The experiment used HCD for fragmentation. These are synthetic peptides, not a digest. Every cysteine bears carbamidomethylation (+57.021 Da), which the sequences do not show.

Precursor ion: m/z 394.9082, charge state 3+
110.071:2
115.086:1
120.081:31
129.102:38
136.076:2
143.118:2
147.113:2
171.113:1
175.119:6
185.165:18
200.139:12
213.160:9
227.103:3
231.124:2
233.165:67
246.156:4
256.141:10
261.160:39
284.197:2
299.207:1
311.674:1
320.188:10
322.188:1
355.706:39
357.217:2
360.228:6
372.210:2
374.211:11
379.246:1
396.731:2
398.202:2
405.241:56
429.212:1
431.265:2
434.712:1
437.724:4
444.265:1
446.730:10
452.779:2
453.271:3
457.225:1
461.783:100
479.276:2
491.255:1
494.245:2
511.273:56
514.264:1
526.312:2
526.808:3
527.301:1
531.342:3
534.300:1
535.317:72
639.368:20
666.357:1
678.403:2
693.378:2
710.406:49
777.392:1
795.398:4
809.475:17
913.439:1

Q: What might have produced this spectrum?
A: IFLVAKHQAR (confidence 0.99)

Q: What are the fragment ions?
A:
175.119: y1
246.156: y2
374.211: y3
511.273: y4
256.141: y4(2+)
639.368: y5
320.188: y5(2+)
710.406: y6
355.706: y6(2+)
809.475: y7
405.241: y7(2+)
461.783: y8(2+)
535.317: y9(2+)
261.160: b2
494.245: y4-17
311.674: y5-17(2+)
693.378: y6-17
396.731: y7-17(2+)
453.271: y8-17(2+)
526.808: y9-17(2+)
233.165: a2
143.118: int. VA-28
171.113: int. VA
185.165: int. LV-28
200.139: int. AK
213.160: int. LV
284.197: int. LVA
299.207: int. VAK
360.228: int. FLV
431.265: int. FLVA
110.071: imm. H
120.081: imm. F